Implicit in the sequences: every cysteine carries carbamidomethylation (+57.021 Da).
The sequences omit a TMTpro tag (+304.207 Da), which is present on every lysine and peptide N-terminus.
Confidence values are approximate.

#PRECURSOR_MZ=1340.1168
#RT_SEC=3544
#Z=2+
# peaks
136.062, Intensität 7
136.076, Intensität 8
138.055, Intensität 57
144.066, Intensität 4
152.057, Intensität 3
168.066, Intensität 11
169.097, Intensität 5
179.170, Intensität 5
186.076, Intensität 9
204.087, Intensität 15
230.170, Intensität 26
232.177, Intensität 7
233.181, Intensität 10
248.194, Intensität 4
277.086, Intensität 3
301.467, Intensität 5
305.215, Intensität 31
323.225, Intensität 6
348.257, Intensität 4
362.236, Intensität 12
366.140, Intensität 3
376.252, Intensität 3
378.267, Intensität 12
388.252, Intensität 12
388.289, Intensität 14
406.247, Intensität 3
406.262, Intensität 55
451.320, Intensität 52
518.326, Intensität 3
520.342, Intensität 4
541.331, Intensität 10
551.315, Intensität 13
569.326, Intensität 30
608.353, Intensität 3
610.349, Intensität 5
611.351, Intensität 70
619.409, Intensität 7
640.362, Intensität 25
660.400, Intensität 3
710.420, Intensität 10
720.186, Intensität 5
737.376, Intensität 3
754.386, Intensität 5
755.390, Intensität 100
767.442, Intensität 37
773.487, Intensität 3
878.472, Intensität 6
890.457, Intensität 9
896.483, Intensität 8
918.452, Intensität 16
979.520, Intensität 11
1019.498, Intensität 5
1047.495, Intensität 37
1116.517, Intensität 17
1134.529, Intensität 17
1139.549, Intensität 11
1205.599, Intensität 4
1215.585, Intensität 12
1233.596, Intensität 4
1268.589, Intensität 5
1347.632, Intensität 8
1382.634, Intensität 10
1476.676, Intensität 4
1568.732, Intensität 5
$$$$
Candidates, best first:
1. TYADYESVNECM[Oxidation]EGVCK | 99%
PTMs: oxidation on M12
Chemical formula: C100[13C]14H177N23[15N]4O40S3
Calculated monoisotopic mass: 2678.2159 Da
Mass error: +1.2 ppm
Matched intensity: 71%
Backbone bonds with an ion: 15 of 16
From protein: Enhancer of rudimentary homolog (Erh, P84089)
Location: 18-34
Neutral mass: 2678.219 Da
Peak identities: 451.32 (y1), 611.35 (y2), 710.42 (y3), 767.44 (y4), 896.48 (y5), 406.26 (b1), 569.33 (b2), 640.36 (b3), 755.39 (b4), 918.45 (b5), 1047.50 (b6), 1134.53 (b7), 1233.60 (b8), 1347.63 (b9), 1476.68 (b10), 878.47 (y5-H2O), 979.52 (y6-CH4SO), 1139.55 (y7-CH4SO), 1268.59 (y8-CH4SO), 1382.63 (y9-CH4SO), 1568.73 (y11-CH4SO), 551.32 (b2-H2O), 737.38 (b4-H2O), 1116.52 (b7-H2O), 1215.59 (b8-H2O), 378.27 (a1), 541.33 (a2), 890.46 (a5), 1019.50 (a6), 1205.60 (a8), 277.09 (internal M[Oxidation]E), 136.08 (imm(Y)), 305.22 (intact tag)

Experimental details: In terms of species, the sample is from Mus musculus. Experimental condition: run type: fraction series; material: leukemia cells from xenograft; health: CRLF2-rearranged Ph-like B-cell acute lymphoblastic leukemia; treatment: ruxolitinib in vivo; extract: TiO2 phosphopeptide enrichment; mixed channels: ruxolitinib 0, 3, 7, 28, 56 days in two xenograft models; fraction: 18. The proteins underwent trypsin digestion. Recorded with HCD fragmentation (instrument: Q Exactive HF).